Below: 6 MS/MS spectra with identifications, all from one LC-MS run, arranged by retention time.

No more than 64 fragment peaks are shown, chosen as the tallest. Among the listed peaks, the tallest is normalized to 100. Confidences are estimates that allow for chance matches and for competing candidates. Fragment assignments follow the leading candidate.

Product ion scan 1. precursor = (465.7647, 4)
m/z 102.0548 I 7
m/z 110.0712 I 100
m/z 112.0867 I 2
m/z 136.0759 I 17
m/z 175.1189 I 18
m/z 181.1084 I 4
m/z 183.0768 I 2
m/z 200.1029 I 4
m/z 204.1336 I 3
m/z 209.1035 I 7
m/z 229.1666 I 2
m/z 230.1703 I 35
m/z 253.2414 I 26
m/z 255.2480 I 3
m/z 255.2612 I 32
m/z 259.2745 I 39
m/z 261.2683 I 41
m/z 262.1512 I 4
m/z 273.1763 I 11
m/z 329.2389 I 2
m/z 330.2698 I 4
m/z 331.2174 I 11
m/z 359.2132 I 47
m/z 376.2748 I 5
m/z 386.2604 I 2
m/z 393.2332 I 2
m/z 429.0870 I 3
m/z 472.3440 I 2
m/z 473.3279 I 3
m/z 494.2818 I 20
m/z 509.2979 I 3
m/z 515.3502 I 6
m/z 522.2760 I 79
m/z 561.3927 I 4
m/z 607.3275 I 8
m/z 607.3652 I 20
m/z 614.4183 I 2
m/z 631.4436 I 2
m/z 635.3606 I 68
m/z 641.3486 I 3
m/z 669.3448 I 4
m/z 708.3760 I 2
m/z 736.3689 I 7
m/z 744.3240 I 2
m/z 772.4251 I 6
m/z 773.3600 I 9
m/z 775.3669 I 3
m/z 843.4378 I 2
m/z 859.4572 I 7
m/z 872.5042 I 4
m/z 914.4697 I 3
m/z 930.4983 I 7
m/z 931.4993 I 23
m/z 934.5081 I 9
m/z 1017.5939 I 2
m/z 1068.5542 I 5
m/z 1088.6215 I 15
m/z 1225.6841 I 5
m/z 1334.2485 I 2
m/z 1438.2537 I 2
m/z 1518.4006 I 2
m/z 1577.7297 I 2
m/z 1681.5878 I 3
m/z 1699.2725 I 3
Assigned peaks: y1 +R = 175.12, y3 +VK(+229.16) = 631.44, y6 +QEE = 1017.59, y6²⁺ = 509.30, y7 +A = 1088.62, y8 +H = 1225.68, b1 +(+229.16)-E = 359.21, b2 +Y = 522.28, b3 +L = 635.36, b4 +H = 772.43, y2-NH3 = 515.35, y3-NH3 = 614.42, y5-NH3 = 872.50, a1 = 331.22, a2 = 494.28, a3 = 607.37, int. HA-CO = 181.11, int. AQ = 200.10, int. HA = 209.10, E immonium = 102.05, H immonium = 110.07, R-NH3 immonium = 112.09, Y immonium = 136.08, cleaved tag = 230.17
Ranked matches:
#1 (+229.16)-EYLHAQEEVK(+229.16)R | high

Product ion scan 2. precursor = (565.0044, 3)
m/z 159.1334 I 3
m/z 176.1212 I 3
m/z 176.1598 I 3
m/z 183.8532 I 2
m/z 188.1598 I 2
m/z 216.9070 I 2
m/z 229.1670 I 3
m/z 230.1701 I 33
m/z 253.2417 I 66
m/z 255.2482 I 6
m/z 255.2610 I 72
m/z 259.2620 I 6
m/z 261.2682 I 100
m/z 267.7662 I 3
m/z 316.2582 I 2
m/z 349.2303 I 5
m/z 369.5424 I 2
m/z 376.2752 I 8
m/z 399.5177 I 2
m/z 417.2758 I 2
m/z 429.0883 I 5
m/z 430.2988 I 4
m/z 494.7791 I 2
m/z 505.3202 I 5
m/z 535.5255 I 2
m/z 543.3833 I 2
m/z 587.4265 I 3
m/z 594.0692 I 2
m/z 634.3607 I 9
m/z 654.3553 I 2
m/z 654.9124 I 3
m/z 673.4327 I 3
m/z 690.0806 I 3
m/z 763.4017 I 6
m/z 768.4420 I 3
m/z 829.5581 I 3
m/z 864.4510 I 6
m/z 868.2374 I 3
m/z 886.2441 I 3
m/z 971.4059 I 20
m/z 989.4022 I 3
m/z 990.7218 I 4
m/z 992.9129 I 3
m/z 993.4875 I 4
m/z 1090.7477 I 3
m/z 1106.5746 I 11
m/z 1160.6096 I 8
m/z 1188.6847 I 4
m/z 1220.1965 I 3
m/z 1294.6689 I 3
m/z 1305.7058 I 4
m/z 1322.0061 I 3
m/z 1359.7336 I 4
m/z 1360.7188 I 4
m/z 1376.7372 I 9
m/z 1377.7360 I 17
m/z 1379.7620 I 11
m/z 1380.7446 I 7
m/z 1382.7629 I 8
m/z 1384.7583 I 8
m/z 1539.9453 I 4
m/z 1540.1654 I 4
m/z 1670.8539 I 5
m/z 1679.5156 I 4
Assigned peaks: y1 +K(+229.16) = 376.28, y2 +E = 505.32, y3 +E = 634.36, y4 +E = 763.40, y5 +T = 864.45, y6 +E = 993.49, y7 +L = 1106.57, b1 +(+229.16)-K(+229.16) = 587.43, b3 +LE = 829.56, b6 +TEE = 1188.68, cleaved tag = 230.17
Ranked matches:
#1 (+229.16)-K(+229.16)LETEEEK(+229.16) | fairly high

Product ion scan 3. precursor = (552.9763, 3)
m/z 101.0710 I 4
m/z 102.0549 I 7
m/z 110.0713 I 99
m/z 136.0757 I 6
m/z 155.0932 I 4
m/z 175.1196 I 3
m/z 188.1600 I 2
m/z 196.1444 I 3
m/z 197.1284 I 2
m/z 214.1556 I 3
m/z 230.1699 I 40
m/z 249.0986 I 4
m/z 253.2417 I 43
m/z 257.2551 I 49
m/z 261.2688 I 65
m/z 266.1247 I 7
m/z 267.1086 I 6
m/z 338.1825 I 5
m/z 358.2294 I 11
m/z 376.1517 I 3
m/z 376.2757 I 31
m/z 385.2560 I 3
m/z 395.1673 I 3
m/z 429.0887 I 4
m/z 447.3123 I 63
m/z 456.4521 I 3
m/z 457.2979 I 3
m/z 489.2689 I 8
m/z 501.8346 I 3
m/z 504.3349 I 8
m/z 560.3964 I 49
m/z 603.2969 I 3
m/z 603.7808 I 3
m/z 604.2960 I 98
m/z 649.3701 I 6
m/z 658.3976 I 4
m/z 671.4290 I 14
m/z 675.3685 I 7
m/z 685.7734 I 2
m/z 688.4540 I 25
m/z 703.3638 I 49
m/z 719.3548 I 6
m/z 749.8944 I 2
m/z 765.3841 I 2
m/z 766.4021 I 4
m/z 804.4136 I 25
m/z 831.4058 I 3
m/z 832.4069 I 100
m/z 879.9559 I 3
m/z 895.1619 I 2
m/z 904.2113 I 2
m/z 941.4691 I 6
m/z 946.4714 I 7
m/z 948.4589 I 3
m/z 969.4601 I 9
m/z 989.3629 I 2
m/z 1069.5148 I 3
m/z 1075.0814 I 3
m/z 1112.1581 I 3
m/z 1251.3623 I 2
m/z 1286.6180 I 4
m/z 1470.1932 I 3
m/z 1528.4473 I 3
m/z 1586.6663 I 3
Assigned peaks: y1 +K(+229.16) = 376.28, y2 +A = 447.31, y3 +I = 560.40, y4 +Q = 688.45, b1 +(+229.16)-Q = 358.23, b2 +M = 489.27, b3 +D = 604.30, b4 +V = 703.36, b5 +E = 832.41, b6 +H = 969.46, y4-NH3 = 671.43, a4 = 675.37, a5 = 804.41, a6 = 941.47, int. EH-H2O = 249.10, int. HQ = 266.12, int. EH = 267.11, int. EHQ = 395.17, Q immonium = 101.07, E immonium = 102.05, H immonium = 110.07, cleaved tag = 230.17
Ranked matches:
#1 (+229.16)-QMDVEHQIAK(+229.16) | high

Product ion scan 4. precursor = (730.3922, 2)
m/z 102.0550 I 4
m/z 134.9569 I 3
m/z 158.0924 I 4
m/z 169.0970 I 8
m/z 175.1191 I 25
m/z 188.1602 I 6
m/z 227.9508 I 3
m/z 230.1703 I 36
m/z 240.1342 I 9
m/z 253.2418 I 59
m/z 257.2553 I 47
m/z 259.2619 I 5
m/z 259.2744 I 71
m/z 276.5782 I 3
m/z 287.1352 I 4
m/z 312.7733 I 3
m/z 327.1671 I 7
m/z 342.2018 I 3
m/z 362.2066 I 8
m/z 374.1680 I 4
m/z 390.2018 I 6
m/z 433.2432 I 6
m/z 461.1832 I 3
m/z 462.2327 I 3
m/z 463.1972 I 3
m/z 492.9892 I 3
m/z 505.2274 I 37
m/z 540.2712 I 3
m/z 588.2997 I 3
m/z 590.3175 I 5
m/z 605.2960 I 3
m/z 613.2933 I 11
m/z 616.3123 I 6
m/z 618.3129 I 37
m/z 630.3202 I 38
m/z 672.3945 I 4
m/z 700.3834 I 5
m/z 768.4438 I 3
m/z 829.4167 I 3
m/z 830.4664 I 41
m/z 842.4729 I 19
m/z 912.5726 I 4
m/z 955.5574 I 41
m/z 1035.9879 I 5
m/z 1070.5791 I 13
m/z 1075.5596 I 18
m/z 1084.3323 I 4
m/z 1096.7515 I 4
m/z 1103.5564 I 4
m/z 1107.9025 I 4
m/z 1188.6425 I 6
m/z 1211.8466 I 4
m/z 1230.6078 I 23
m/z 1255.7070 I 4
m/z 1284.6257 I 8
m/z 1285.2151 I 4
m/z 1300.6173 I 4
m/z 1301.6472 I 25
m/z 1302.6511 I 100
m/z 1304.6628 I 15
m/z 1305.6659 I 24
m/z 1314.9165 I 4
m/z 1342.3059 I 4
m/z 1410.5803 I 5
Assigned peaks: y1 +R = 175.12, y4 +ASE = 462.23, y6 +PA = 630.32, y8 +LV = 842.47, y9 +I = 955.56, y10 +D = 1070.58, b1 +(+229.16)-C(+57.02) = 390.20, b2 +D = 505.23, b3 +I = 618.31, b5 +LV = 830.47, y1-NH3 = 158.09, y2-NH3 = 287.14, y3-NH3 = 374.17, y6-NH3 = 613.29, a1 = 362.21, a3 = 590.32, int. PAA = 240.13, int. PAAS = 327.17, int. DIL = 342.20, E immonium = 102.06, cleaved tag = 230.17
Ranked matches:
#1 (+229.16)-C(+57.02)DILVPAASER | high

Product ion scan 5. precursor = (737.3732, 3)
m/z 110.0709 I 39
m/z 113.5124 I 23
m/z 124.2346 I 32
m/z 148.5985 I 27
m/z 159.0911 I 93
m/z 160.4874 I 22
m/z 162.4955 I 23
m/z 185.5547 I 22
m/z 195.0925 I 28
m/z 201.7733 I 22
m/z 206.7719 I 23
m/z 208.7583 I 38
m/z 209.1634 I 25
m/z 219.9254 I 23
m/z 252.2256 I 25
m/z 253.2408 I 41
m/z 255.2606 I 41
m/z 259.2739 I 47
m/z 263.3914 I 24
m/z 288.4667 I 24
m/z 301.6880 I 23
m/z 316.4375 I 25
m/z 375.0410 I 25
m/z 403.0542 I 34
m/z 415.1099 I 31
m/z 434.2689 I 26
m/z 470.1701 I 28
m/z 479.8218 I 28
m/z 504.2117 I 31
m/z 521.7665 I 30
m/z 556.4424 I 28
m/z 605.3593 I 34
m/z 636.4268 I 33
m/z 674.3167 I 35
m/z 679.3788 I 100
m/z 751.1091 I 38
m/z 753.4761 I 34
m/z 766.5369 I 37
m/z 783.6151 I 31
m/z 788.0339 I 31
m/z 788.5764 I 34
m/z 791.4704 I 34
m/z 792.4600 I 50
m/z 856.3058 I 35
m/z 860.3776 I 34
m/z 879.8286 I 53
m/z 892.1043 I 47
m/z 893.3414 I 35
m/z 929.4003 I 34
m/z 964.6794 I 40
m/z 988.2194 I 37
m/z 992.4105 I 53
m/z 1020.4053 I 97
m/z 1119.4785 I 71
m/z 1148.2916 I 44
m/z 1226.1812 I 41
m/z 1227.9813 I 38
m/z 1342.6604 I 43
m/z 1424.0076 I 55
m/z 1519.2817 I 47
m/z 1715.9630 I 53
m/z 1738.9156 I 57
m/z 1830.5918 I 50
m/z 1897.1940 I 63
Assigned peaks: y4 = 679.38, y5 +L = 792.46, b4 = 674.32, b6 +EG = 860.38, b7 +C(+57.02) = 1020.41, b8 +V = 1119.48, a7 = 992.41, W immonium = 159.09
Ranked matches:
#1 (+229.16)-AEDEEGC(+57.02)VWLLSESK(+229.16) | fairly high

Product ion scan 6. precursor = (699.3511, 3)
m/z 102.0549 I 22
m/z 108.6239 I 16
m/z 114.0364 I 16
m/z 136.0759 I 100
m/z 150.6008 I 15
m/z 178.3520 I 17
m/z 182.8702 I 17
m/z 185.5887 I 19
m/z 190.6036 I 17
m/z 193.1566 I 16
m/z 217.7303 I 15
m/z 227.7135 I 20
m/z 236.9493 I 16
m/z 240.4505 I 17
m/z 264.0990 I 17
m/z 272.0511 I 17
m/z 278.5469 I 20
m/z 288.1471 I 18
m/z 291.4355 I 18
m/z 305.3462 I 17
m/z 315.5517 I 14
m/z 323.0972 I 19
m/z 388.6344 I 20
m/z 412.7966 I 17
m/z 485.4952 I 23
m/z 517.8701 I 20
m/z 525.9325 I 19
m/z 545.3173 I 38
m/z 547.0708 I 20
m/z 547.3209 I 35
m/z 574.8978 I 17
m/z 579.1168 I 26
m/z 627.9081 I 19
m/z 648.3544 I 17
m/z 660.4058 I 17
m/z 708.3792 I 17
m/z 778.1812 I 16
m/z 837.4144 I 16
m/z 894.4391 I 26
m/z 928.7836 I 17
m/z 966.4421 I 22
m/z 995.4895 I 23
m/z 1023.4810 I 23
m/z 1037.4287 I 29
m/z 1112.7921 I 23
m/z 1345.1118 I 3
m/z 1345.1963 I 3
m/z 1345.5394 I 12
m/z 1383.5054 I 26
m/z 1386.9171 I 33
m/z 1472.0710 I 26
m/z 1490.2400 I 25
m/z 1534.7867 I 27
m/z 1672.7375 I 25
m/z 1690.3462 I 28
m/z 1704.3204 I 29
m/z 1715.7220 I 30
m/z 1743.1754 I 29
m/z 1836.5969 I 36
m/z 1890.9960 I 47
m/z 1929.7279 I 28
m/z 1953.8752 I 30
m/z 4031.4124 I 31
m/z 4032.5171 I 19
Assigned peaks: y5 = 547.32, y6 +L = 660.41, b3 +(+229.16)-LSD = 545.32, b4 +Y = 708.38, b5 +E = 837.41, b6 +G = 894.44, b7 +E = 1023.48, a7 = 995.49, E immonium = 102.05, Y immonium = 136.08
Ranked matches:
#1 (+229.16)-LSDYEGEYSYLGTTLR | fairly high

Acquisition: organism=Mytilus galloprovincialis. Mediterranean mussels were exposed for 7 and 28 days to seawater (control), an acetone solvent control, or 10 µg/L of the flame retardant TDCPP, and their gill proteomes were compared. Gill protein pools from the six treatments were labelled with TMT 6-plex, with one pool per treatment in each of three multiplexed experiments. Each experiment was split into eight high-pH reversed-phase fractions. The sample: run type: fraction series; material: gills; mixed conditions: control, solvent control (acetone) and TDCPP 10 µg/L at 7 and 28 days; extract: high pH reversed-phase peptide fraction; fraction: fraction 3. The sample was digested using trypsin. Tandem mass spectra were obtained on LTQ Orbitrap Elite.